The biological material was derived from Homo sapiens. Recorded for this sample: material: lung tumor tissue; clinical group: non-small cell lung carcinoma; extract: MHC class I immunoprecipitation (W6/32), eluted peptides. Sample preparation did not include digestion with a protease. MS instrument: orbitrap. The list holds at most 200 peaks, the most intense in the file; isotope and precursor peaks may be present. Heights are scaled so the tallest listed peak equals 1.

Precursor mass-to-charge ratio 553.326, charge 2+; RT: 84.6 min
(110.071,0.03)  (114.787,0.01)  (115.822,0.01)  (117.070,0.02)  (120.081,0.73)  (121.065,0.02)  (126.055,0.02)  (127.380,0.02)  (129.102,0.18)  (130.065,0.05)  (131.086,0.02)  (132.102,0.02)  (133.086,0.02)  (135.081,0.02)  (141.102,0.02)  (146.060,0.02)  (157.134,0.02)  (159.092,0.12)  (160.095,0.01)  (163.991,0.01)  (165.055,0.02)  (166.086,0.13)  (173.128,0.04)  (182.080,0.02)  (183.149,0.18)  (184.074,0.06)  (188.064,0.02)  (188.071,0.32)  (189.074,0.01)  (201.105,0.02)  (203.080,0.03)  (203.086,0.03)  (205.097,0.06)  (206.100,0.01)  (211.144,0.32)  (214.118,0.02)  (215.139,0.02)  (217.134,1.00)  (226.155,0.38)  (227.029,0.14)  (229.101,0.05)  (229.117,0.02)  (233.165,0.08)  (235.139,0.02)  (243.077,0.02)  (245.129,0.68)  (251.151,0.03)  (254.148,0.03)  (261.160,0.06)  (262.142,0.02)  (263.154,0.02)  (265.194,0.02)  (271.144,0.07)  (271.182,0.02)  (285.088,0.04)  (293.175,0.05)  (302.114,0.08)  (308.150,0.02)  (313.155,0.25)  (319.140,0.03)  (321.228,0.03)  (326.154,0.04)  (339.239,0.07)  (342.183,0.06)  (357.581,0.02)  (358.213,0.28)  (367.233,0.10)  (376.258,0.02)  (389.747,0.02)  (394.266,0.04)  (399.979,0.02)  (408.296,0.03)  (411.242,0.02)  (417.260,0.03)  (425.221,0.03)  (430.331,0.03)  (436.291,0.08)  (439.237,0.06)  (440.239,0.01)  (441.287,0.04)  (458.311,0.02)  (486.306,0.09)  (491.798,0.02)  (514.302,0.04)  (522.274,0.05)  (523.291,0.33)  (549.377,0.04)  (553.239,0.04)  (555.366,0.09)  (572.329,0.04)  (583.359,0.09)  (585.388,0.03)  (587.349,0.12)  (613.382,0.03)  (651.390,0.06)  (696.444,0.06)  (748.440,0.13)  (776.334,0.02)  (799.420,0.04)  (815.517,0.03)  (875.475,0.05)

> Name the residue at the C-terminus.
Phenylalanine, written F.

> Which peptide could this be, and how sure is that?
PFLPKPLFF (very strong)

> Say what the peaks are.
immonium F (120.08), y1 (166.09), internal LP-CO (183.15), internal LP (211.14), a2 (217.13), internal PK (226.16), internal FL-CO (233.17), b2 (245.13), internal FL (261.16), y2 (313.16), internal LPK (339.24), b3 (358.21), internal LPKP (436.29), internal FLPK (486.31), y4 (523.29), a5 (555.37), b5 (583.36), y5 (651.39), y6 (748.44)

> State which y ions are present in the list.
y1, y2, y4, y5 and y6.